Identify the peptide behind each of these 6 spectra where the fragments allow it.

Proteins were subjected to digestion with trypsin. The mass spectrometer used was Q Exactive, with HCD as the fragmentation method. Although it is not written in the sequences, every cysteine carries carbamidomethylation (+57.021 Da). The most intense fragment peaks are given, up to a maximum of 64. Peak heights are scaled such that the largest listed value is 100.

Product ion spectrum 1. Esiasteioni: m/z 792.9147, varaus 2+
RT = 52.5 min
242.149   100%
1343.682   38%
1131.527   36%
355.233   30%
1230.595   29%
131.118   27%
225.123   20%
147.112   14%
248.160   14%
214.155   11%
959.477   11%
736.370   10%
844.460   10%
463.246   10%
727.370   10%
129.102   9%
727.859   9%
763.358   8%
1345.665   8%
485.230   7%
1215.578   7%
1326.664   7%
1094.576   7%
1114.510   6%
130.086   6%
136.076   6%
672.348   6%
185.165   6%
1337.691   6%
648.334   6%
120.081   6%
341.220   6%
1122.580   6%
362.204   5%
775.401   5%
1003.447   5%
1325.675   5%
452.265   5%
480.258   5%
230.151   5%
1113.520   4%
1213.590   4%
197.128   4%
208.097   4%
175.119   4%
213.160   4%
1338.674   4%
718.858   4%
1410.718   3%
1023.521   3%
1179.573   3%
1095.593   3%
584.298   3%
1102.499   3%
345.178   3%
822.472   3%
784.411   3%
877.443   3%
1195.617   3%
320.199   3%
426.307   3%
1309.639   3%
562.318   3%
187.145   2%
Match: IQLVGDDLFVTNTK with a sodium ion in place of a proton (+21.982 Da); the site is not settled [0.90]
Ion assignments: 120.081 (imm F), 129.102 (y(1)-18), 130.086 (y(1)-17), 147.112 (y(1)), 185.165 (internal LV-28), 213.160 (internal LV), 214.155 (a(2)), 225.123 (b(2)-17), 230.151 (y(2)-18), 242.149 (b(2)), 248.160 (y(2)), 341.220 (internal QLV), 345.178 (y(3)-17), 355.233 (b(3)), 362.204 (y(3)), 463.246 (y(4)), 562.318 (y(5)), 672.348 (y(12)^2), 727.370 (y(13)-18^2), 727.859 (y(13)-17^2), 736.370 (y(13)^2), 763.358 (b(7)), 784.411 (precursor-17^2), 822.472 (y(7)), 959.477 (y(8)), 1023.521 (b(9)), 1094.576 (a(10)), 1113.520 (y(10)-18), 1114.510 (y(10)-17), 1122.580 (b(10)), 1131.527 (y(10)), 1230.595 (y(11)), 1325.675 (y(12)-18), 1326.664 (y(12)-17), 1343.682 (y(12))

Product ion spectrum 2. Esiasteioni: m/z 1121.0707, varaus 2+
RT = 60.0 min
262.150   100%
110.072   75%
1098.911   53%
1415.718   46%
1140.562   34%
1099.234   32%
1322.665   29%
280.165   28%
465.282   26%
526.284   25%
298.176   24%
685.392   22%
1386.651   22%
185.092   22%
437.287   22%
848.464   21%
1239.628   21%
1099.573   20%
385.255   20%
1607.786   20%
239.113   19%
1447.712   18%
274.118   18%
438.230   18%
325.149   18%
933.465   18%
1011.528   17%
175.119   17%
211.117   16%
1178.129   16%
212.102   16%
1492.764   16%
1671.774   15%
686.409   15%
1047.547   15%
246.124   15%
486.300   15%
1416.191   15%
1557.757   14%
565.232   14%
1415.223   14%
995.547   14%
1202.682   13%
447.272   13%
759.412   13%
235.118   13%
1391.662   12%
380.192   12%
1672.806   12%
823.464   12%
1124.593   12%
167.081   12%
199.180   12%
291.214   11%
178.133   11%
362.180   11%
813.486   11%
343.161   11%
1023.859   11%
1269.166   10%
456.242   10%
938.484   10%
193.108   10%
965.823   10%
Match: ASPSILDGIM(+15.99)VEYYGAATPLR as its M+1 isotope [0.99]
Ion assignments: 175.119 (y(1)), 280.165 (internal PSI-18), 298.176 (internal PSI), 325.149 (b(4)-18), 343.161 (b(4)), 385.255 (y(3)), 438.230 (b(5)-18), 456.242 (b(5)), 486.300 (y(4)), 526.284 (internal PSILD), 685.392 (y(7)), 848.464 (y(8)), 1011.528 (y(9)), 1140.562 (y(10)), 1239.628 (y(11)), 1322.665 (y(12)-64), 1386.651 (y(12)), 1492.764 (y(14)-64), 1607.786 (y(15)-64), 1671.774 (y(15))

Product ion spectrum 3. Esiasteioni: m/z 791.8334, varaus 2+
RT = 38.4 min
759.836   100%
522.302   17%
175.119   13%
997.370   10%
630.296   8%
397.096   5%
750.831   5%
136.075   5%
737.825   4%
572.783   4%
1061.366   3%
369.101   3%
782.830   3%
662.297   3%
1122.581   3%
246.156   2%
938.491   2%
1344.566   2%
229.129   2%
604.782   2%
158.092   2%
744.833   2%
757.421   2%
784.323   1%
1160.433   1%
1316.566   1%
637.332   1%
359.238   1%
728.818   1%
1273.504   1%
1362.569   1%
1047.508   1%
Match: SGDDM(+15.99)TSLTDYIAR plus a sodium ion in place of a proton (+21.982 Da), site not determined [0.90]
Ion assignments: 136.075 (imm Y), 158.092 (y(1)-17), 175.119 (y(1)), 229.129 (y(2)-17), 246.156 (y(2)), 359.238 (y(3)), 369.101 (a(4)), 397.096 (b(4)), 522.302 (y(4)), 637.332 (y(5)), 759.836 (precursor-64^2), 782.830 (precursor-18^2), 938.491 (y(8)), 997.370 (b(10)-64), 1061.366 (b(10)), 1122.581 (y(10)-64), 1160.433 (b(11)-64)

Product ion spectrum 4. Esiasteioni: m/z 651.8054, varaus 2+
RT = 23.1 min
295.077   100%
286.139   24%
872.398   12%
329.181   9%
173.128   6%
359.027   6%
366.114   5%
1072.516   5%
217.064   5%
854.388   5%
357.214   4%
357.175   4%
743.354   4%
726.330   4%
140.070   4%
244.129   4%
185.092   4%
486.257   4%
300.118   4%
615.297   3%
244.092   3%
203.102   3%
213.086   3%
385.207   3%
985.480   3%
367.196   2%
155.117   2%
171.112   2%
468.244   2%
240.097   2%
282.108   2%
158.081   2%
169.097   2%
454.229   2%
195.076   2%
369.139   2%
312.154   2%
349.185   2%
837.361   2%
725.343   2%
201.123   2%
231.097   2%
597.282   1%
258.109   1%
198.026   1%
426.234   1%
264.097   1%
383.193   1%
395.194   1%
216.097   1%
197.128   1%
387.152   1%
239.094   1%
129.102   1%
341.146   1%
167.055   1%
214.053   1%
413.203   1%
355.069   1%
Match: ETSIEQEELN(-17.03)K [0.75]; else something unlisted [0.25]
Ion assignments: 129.102 (y(1)-18), 203.102 (a(2)), 213.086 (b(2)-18), 231.097 (b(2)), 244.129 (y(2)), 300.118 (b(3)-18), 357.214 (y(3)), 369.139 (internal EQE-18), 387.152 (internal EQE), 413.203 (b(4)-18), 468.244 (y(4)-18), 486.257 (y(4)), 597.282 (y(5)-18), 615.297 (y(5)), 725.343 (y(6)-18), 726.330 (y(6)-17), 743.354 (y(6)), 854.388 (y(7)-18), 872.398 (y(7)), 985.480 (y(8)), 1072.516 (y(9))

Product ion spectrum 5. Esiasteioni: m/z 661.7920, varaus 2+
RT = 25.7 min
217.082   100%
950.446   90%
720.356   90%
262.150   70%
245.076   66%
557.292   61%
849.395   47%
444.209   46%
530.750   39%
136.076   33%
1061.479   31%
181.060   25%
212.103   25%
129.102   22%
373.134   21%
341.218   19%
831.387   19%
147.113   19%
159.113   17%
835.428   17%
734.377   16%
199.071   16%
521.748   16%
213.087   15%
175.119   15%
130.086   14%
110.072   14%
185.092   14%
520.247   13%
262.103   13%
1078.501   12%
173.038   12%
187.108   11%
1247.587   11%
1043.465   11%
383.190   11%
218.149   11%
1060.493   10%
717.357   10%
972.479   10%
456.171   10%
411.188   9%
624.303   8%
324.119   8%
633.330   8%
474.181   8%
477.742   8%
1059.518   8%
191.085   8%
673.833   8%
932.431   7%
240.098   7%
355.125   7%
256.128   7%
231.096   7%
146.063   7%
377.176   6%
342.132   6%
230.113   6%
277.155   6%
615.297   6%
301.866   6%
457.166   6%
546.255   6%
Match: DEQTEYLN(-17.03)EAK [0.75]; else something unlisted [0.25]
Ion assignments: 129.102 (y(1)-18), 130.086 (y(1)-17), 136.076 (imm Y), 147.113 (y(1)), 212.103 (internal QT-18), 213.087 (internal TE-18), 217.082 (a(2)), 218.149 (y(2)), 230.113 (internal QT), 231.096 (internal TE), 245.076 (b(2)), 277.155 (internal YL), 355.125 (b(3)-18), 373.134 (b(3)), 411.188 (internal LN(-17.03)EA), 444.209 (y(4)), 456.171 (b(4)-18), 474.181 (b(4)), 530.750 (y(9)-18^2), 557.292 (y(5)), 720.356 (y(6)), 831.387 (y(7)-18), 849.395 (y(7)), 932.431 (y(8)-18), 950.446 (y(8)), 1060.493 (y(9)-18), 1061.479 (y(9)-17), 1078.501 (y(9))

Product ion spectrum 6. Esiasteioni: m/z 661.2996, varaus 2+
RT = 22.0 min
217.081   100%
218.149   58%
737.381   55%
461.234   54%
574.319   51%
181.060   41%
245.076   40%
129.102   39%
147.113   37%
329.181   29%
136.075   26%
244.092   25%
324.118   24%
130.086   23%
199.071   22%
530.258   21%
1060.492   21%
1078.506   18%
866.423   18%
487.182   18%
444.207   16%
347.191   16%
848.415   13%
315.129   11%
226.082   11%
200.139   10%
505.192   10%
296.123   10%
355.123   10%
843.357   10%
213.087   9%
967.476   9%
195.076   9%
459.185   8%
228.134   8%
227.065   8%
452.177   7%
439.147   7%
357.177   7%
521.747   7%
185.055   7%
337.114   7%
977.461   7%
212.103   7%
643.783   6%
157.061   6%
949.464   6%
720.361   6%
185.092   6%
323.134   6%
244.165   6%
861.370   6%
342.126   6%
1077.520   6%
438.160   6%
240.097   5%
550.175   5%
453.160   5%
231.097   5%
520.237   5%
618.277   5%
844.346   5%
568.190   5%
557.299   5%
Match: D(-18.01)EQTEYLNEAK [0.45]; else DE(-18.01)QTEYLNEAK [0.15]; else DEQT(-18.01)EYLNEAK [0.10]; else something unlisted [0.30]
Ion assignments (first sequence): 129.102 (y(1)-18), 130.086 (y(1)-17), 136.075 (imm Y), 147.113 (y(1)), 199.071 (a(2)), 200.139 (y(2)-18), 213.087 (internal TE-18), 218.149 (y(2)), 226.082 (internal NE-18), 227.065 (b(2)), 228.134 (internal LN), 231.097 (internal TE), 244.092 (internal NE), 315.129 (internal NEA), 329.181 (y(3)-18), 337.114 (b(3)-18), 347.191 (y(3)), 355.123 (b(3)), 357.177 (internal LNE), 438.160 (b(4)-18), 439.147 (b(4)-17), 444.207 (y(4)-17), 461.234 (y(4)), 520.237 (internal EYLN), 568.190 (b(5)-17), 574.319 (y(5)), 720.361 (y(6)-17), 737.381 (y(6)), 843.357 (b(7)-18), 848.415 (y(7)-18), 866.423 (y(7)), 949.464 (y(8)-18), 967.476 (y(8)), 1077.520 (y(9)-18), 1078.506 (y(9)-17)